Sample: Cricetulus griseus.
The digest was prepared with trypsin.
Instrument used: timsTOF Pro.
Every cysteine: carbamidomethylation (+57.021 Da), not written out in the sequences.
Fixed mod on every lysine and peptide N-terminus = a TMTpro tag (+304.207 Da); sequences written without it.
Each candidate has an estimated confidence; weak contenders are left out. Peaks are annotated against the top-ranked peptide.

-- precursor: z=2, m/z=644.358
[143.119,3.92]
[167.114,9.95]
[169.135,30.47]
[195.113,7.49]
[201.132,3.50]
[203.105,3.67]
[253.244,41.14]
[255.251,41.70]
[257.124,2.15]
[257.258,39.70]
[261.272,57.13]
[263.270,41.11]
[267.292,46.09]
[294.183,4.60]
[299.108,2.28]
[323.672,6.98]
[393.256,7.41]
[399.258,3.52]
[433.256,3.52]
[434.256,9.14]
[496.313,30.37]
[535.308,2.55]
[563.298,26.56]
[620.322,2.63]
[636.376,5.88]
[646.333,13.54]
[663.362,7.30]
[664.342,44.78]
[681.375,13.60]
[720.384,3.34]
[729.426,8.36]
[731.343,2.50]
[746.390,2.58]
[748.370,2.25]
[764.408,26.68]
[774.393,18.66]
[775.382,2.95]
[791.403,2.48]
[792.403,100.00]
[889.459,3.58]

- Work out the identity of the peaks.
  - 399.258: y4
- 496.313: y5 +P
- 434.256: b1 +E
- 563.298: b2 +E
- 664.342: b3 +T
- 792.403: b4 +Q
- 889.459: b5 +P
- 646.333: b3-H2O
- 774.393: b4-H2O
- 775.382: b4-NH3
- 535.308: a2
- 764.408: a4
- 294.183: int. PPV

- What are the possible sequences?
  1. EETQPPVAL [0.99]